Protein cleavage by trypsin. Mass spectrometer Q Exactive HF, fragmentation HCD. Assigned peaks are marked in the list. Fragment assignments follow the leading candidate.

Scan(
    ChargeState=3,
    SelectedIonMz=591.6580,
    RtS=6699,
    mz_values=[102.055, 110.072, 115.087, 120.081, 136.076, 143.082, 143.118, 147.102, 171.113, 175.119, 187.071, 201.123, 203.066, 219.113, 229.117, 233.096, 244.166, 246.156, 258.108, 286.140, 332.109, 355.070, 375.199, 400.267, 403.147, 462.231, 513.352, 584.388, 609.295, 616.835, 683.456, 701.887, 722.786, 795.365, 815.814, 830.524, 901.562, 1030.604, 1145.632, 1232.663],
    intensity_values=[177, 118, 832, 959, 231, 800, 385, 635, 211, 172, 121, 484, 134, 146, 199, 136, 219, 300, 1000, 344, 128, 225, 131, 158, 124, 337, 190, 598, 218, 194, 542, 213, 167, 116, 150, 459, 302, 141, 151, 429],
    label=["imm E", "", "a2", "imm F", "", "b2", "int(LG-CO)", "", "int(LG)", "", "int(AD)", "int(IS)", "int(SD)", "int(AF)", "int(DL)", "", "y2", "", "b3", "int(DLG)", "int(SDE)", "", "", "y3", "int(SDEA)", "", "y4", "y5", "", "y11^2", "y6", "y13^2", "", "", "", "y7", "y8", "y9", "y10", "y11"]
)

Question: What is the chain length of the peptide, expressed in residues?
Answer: 17 residues.

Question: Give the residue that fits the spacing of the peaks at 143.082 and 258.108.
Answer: Gap: 115.026 | Match: aspartate (D) | Residue mass: 115.027

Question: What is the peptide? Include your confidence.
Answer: AADLGISDEAFVALRPK (prob. 0.99)

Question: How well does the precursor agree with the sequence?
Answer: The calculated value is m/z 591.6562, and the resulting error is +3.0 ppm.

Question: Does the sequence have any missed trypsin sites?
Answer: No missed sites.

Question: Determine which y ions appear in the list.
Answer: y2, y3, y4, y5, y6, y7, y8, y9, y10, y11 and y13.